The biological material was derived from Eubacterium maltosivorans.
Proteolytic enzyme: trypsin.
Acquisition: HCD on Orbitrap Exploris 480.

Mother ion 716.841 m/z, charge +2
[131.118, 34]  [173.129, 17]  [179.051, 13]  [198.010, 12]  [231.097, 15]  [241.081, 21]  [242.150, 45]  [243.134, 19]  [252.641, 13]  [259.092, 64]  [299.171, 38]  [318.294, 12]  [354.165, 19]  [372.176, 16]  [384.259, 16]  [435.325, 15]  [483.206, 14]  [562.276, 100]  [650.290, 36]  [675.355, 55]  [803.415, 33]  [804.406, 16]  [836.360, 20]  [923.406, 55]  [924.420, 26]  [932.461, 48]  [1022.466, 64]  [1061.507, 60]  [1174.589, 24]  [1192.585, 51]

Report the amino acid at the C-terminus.
Arginine, i.e. R.

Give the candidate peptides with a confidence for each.
EEIEEQLGAAMGR (99%)

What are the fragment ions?
y6 = 562.276; b2 = 259.092; y10 = 1061.507; y7 = 675.355; y9 = 932.461; y8 = 803.415; y11 = 1174.589; b2-H2O = 241.081; internal-EI = 243.134; b3-H2O = 354.165; b3 = 372.176; a2 = 231.097; b4-H2O = 483.206
Likely interfering peptide: LQGIVSWGSGCAQK, charge 2, m/z 717.36; its peaks: b2 = 242.150; b3 = 299.171; y7 = 650.290; y9 = 923.406; y10 = 1022.466